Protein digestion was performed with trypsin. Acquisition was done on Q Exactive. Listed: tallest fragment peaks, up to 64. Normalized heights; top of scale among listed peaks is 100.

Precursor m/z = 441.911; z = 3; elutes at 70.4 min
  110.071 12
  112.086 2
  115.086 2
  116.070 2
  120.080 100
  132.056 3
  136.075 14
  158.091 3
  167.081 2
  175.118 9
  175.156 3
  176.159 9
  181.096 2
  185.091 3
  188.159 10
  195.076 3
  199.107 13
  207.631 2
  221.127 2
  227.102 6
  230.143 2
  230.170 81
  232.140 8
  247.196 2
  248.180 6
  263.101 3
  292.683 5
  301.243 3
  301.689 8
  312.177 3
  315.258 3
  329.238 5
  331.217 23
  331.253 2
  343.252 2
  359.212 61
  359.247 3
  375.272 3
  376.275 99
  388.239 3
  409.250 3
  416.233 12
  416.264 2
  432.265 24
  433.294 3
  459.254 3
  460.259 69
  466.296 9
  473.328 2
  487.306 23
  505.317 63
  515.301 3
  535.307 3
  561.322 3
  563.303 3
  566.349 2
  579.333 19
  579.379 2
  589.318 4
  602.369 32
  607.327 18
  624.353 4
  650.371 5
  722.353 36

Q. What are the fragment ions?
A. immonium F at 120.080, int(PE-CO) at 199.107, int(PE) at 227.102, cleaved tag at 230.170, int(FD) at 263.101, y_3-H2O++ at 292.683, y_3++ at 301.689, a_1+ at 331.217, b_1+ at 359.212, y_1-NH3+ at 359.247, y_1+ at 376.275, a_2+ at 432.265, b_2+ at 460.259, y_2-H2O+ at 487.306, y_2+ at 505.317, a_3+ at 579.333, b_3-H2O+ at 589.318, y_3+ at 602.369, b_3+ at 607.327, b_4+ at 722.353

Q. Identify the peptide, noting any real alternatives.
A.
  (+229.16)-ETFDPEK(+229.16) (prob. 0.98)

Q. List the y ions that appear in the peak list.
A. y1, y2 and y3.

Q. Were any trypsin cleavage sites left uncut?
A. It has none.